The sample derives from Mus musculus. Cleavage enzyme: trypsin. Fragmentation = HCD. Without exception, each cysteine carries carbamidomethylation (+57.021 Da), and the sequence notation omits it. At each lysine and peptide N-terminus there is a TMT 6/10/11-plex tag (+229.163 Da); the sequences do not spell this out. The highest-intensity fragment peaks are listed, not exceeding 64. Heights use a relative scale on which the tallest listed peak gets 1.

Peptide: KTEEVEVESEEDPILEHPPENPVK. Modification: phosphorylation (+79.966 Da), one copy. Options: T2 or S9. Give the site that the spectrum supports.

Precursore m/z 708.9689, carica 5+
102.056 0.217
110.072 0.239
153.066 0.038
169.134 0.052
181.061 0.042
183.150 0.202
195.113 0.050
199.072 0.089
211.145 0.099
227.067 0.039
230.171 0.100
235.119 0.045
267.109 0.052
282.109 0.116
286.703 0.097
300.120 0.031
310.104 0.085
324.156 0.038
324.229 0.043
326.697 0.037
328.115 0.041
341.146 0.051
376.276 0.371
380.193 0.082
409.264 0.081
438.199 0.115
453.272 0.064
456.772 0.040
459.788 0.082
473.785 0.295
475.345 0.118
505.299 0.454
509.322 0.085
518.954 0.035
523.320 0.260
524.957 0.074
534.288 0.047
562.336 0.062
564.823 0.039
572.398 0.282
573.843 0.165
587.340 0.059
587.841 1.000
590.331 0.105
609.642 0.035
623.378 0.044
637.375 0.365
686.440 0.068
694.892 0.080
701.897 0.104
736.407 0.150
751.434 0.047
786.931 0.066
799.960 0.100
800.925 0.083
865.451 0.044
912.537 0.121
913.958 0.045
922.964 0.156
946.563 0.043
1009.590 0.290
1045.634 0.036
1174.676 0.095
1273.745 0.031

When tested against b4^2+ at 473.785, b6^2+ at 587.841 and b7^2+ at 637.375, the placement at S9 holds and the placement at T2 does not. The answer is S9, corresponding to KTEEVEVES(ph)EEDPILEHPPENPVK.

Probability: 99%
Peak labels:
  102.056 imm E
  110.072 imm H
  183.150 PI-28 internal
  195.113 PP internal
  211.145 PI internal
  230.171 tag ion
  235.119 HP internal
  267.109 EH internal
  286.703 y3^2+
  324.156 PPE internal
  324.229 PIL internal
  341.146 PEN internal
  376.276 y1
  380.193 LEH internal
  409.264 b3^2+
  438.199 PPEN internal
  453.272 PILE internal
  456.772 y6^2+
  473.785 b4^2+
  475.345 y2
  505.299 y7^2+
  523.320 b5^2+
  564.823 y8-18^2+
  572.398 y3
  587.841 b6^2+
  590.331 PILEH internal
  637.375 b7^2+
  686.440 y4
  694.892 y10^2+
  701.897 b8^2+
  736.407 b9-98^2+
  751.434 y11^2+
  799.960 y12^2+
  800.925 b10-98^2+
  865.451 b11-98^2+
  912.537 y6
  922.964 b12-98^2+
  946.563 b4
  1009.590 y7
  1045.634 b5
  1174.676 b6
  1273.745 b7